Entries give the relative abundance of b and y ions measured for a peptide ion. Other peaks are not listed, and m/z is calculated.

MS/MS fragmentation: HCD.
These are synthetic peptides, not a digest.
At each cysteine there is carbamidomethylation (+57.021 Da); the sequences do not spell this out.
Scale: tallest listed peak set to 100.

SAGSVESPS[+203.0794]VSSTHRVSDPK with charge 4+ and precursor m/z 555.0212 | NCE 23
147.113; 2.0 y1
159.076; 33.0 b2
216.098; 10.0 b3
244.166; 100.0 y2
303.130; 12.0 b4
402.198; 10.0 b5
531.241; 7.0 b6
533.937; 4.0 y13^3
658.640; 7.0 b18^3
687.003; 7.0 y18^3
751.876; 3.0 y12^2
800.402; 15.0 y13^2
836.892; 3.0 b15^2
843.918; 11.0 y14^2
886.427; 48.0 b16^2
908.440; 22.0 y15^2

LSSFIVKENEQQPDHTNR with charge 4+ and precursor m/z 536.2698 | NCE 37
175.119; 8.0 y1
201.123; 16.0 b2
264.138; 7.0 y4^2
289.162; 7.0 y2
321.651; 1.0 y5^2
370.178; 19.0 y6^2
390.210; 15.0 y3
435.224; 6.0 b4
499.234; 7.0 y12^3
527.268; 55.0 y4
532.257; 3.0 y13^3
562.758; 1.0 y9^2
618.975; 1.0 y15^3
619.779; 4.0 y10^2
642.295; 11.0 y5
647.985; 1.0 y16^3
684.300; 8.0 y11^2
739.348; 100.0 y6
748.348; 20.0 y12^2
797.882; 11.0 y13^2
854.424; 3.0 y14^2
867.407; 11.0 y7
971.474; 1.0 y16^2
995.465; 5.0 y8
1124.508; 2.0 y9
1238.551; 5.0 y10
1367.594; 4.0 y11

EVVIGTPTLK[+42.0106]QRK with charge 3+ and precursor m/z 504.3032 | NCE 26
229.118; 10.0 b2
328.187; 4.0 b3
456.785; 33.0 y7^2
498.292; 10.0 b5
507.309; 9.0 y8^2
535.819; 100.0 y9^2
592.362; 64.0 y10^2
601.378; 2.0 y4
641.896; 45.0 y11^2
714.462; 2.0 y5
815.510; 2.0 y6
912.562; 9.0 y7
1070.632; 3.0 y9

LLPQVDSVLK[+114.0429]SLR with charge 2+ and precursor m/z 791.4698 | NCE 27
227.175; 3.0 b2
375.235; 3.0 y3
551.355; 1.0 b5
617.373; 2.0 y4
678.386; 100.0 y11^2
730.457; 3.0 y5
734.928; 3.0 y12^2
829.525; 1.0 y6
916.557; 2.0 y7
1031.584; 8.0 y8
1130.653; 6.0 y9
1258.711; 2.0 y10
1355.764; 6.0 y11